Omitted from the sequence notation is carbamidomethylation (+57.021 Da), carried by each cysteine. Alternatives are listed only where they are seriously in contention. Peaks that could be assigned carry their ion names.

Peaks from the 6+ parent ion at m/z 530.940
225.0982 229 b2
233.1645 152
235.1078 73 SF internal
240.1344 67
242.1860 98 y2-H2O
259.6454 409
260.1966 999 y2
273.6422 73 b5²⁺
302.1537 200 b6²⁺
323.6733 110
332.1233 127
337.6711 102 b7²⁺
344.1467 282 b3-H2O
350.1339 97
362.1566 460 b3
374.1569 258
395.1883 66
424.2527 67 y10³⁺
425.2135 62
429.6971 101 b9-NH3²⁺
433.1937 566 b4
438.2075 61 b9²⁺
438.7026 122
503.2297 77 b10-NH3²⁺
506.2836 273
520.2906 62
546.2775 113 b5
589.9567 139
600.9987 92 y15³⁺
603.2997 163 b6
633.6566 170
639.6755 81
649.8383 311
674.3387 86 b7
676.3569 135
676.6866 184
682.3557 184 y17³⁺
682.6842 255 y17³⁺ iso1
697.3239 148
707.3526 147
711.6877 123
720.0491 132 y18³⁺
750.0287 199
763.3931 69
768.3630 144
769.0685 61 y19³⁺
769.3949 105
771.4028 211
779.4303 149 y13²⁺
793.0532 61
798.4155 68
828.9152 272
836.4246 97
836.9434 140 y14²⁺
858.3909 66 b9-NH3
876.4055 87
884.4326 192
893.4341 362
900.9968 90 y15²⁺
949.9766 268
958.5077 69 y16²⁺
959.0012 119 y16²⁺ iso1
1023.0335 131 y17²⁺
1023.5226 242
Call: SHHALGANSFIEDKDTGELRRPHHVDLK selected as M+1
Chance of being right: 50%
Alternative assignments: SHHALGAN(+0.98)SFIEDKDTGELRRPHHVDLK, 35%; anything else, 15%
A deamidated peptide is hard to tell from a heavier isotope of the unmodified one.
Organism: Caulobacter vibrioides

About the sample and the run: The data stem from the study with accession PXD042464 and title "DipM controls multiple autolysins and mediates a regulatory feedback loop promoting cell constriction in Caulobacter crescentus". Sample species: Caulobacter vibrioides. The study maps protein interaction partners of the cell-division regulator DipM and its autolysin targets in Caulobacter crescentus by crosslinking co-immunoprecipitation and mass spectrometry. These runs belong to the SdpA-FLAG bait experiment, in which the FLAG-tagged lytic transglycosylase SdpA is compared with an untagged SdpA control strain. Sample details: strain: NA1000 derivative; material: cells; extract: anti-FLAG co-immunoprecipitation after formaldehyde crosslinking. The protease used was trypsin. MS instrument: Q Exactive Plus | fragmentation: HCD.